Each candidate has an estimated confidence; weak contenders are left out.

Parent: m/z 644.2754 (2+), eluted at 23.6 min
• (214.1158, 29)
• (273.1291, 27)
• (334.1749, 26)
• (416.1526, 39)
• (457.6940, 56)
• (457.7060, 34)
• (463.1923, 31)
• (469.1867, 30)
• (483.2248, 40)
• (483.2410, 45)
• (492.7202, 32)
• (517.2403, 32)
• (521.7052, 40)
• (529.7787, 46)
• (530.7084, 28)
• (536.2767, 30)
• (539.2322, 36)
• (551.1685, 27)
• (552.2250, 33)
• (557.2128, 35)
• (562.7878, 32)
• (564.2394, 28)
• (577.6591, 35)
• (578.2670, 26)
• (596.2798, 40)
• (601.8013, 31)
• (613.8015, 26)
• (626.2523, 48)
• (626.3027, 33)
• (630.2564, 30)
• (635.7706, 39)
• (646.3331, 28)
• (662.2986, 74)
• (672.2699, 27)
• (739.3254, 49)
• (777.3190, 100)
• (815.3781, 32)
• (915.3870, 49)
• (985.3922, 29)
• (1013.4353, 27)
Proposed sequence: [Gln->pyro-Glu]-QVYHDDVDGEK (0.90)
Mods: cyclisation to pyroglutamate on the N-terminus | Error: -4.1 ppm | Matched intensity: 30% | Cleavages seen: 4 of 10 | Protein match: VCBS repeat-containing protein (NEF87_004126, A0ABY6HWT4) | Observed mass: 1286.536 Da | Order not shown by the fragments: Q1-V2, D6-K11
What each peak is: y7 at 777.3190, y6 at 662.2986, y8++ at 457.6940, b5 at 626.2523, precursor-NH3++ at 635.7706, int. YHD at 416.1526, y9++ at 539.2322, b8-H2O++ at 469.1867, y9-NH3++ at 530.7084

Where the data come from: The sample was taken from Candidatus Lokiarchaeum ossiferum. Recorded for this sample: material: formaldehyde-crosslinked cell lysate; treatment: anti-Lokiactin antibody pull-down; extract: immunoprecipitation, on-bead digest. Digestion was done with trypsin. Which instrument? timsTOF HT.